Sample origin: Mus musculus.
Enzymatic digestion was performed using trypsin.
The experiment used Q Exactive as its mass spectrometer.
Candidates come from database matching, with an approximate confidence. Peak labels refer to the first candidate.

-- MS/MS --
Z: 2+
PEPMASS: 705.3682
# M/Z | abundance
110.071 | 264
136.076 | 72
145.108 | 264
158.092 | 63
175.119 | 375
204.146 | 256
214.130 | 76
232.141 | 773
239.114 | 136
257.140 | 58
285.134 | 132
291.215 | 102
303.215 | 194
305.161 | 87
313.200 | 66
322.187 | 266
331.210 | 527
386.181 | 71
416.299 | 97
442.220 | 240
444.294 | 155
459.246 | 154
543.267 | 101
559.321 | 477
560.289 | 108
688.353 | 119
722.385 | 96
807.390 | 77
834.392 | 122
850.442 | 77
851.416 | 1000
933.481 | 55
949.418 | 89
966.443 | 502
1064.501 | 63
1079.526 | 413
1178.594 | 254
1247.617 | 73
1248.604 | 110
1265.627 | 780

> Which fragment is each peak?
175.119,y1
322.187,y2
459.246,y3
560.289,y4
688.353,y5
851.416,y6
966.443,y7
1079.526,y8
1178.594,y9
232.141,b1
331.210,b2
444.294,b3
559.321,b4
722.385,b5
850.442,b6
158.092,y1-NH3
305.161,y2-NH3
442.220,y3-NH3
543.267,y4-NH3
834.392,y6-NH3
949.418,y7-NH3
313.200,b2-H2O
933.481,b7-H2O
204.146,a1
303.215,a2
416.299,a3
239.114,int TH
257.140,int HF-CO
285.134,int HF
386.181,int THF
110.071,immonium H
136.076,immonium Y
145.108,tag ion

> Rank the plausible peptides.
[+144.1021]-SVIDYQTHFR (99%)

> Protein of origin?
Transmembrane emp24 domain-containing protein 7 (Tmed7, D3YZZ5), residues 160 to 169.